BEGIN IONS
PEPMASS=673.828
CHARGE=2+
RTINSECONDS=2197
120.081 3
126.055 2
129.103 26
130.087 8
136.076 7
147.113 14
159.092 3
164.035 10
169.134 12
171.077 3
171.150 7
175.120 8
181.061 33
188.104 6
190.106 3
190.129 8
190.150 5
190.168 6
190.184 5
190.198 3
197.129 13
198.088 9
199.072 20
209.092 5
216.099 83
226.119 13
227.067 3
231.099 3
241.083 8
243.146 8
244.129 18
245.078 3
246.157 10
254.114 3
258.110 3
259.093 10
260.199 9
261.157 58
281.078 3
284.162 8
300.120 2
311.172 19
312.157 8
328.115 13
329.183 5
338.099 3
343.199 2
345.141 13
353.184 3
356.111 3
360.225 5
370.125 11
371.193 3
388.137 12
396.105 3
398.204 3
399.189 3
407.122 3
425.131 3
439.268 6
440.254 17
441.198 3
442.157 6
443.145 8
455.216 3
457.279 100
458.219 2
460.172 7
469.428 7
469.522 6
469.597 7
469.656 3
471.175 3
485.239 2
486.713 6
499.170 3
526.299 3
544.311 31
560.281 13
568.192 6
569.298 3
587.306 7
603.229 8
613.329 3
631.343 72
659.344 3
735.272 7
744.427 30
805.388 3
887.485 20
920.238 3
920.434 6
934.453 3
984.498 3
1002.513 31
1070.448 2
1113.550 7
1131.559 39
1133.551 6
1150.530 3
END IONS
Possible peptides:
- SQEDE[+14.0157]ISSPVNK (confidence 90%)
Mods: methylation on E5
Molecular formula: C55H91N15O24
Explained intensity: 73%
Bonds covered: 10 of 11
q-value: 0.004
Protein match: Telomere-associated protein RIF1 (RIF1, Q5UIP0)
Position in protein: 2189-2200
Precursor neutral mass: 1345.641 Da
Order not shown by the fragments: S1-Q2
Fragment matches: y(1) at 147.113 | y(2) at 261.157 | y(3) at 360.225 | y(4) at 457.279 | y(5) at 544.311 | y(6) at 631.343 | y(7) at 744.427 | y(8) at 887.485 | y(9) at 1002.513 | y(10) at 1131.559 | b(2) at 216.099 | b(3) at 345.141 | b(4) at 460.172 | b(5) at 603.229 | y(1)-H2O at 129.103 | y(1)-NH3 at 130.087 | y(2)-H2O at 243.146 | y(2)-NH3 at 244.129 | y(3)-NH3 at 343.199 | y(4)-H2O at 439.268 | y(4)-NH3 at 440.254 | y(5)-H2O at 526.299 | y(6)-H2O at 613.329 | y(9)-H2O at 984.498 | y(10)-H2O at 1113.550 | b(2)-H2O at 198.088 | b(2)-NH3 at 199.072 | b(3)-NH3 at 328.115 | b(4)-H2O at 442.157 | b(4)-NH3 at 443.145 | a(2) at 188.104 | int. PV-CO at 169.134 | int. PV at 197.129 | int. ED-H2O at 227.067 | int. DE[+14.0157]-CO at 231.099 | int. DE[+14.0157]-H2O at 241.083 | int. ED at 245.078 | int. QE at 258.110 | int. DE[+14.0157] at 259.093 | int. SPV at 284.162 | int. PVN at 311.172 | int. EDE[+14.0157]-H2O at 370.125 | int. SSPV at 371.193 | int. EDE[+14.0157] at 388.137 | int. SPVN at 398.204

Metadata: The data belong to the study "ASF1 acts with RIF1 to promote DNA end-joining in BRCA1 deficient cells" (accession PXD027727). Organism(s): Homo sapiens. Enzyme: trypsin. MS2 spectra: HCD, acquired on Q Exactive HF.